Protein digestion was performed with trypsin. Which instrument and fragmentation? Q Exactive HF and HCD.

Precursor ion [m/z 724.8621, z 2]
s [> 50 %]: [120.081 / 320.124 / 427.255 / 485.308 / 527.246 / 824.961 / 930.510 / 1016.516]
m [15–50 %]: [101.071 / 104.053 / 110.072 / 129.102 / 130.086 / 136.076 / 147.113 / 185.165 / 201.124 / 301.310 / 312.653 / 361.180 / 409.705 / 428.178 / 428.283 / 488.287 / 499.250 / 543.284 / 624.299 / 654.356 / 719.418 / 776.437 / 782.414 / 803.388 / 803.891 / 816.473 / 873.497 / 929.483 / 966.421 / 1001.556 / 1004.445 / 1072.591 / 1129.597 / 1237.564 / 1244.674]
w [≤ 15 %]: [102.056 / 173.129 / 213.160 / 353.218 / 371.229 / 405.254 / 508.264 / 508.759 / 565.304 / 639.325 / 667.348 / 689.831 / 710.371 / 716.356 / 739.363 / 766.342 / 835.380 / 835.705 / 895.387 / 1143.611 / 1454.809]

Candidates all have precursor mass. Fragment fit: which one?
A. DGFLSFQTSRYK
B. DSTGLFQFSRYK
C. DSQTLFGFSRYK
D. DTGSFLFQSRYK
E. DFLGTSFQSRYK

A (DGFLSFQTSRYK). For the b and y ions, the match counts are 10 for A, 2 for B, 2 for C, 2 for D and 4 for E.

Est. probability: 0.99
Assignments:
- 101.071: imm Q
- 120.081: imm F
- 129.102: y1-H2O
- 130.086: y1-NH3
- 136.076: imm Y
- 147.113: y1
- 320.124: b3
- 508.759: y8(2+)
- 565.304: y9(2+)
- 654.356: y5
- 667.348: y11(2+)
- 782.414: y6
- 929.483: y7
- 966.421: b9-NH3
- 1016.516: y8
- 1129.597: y9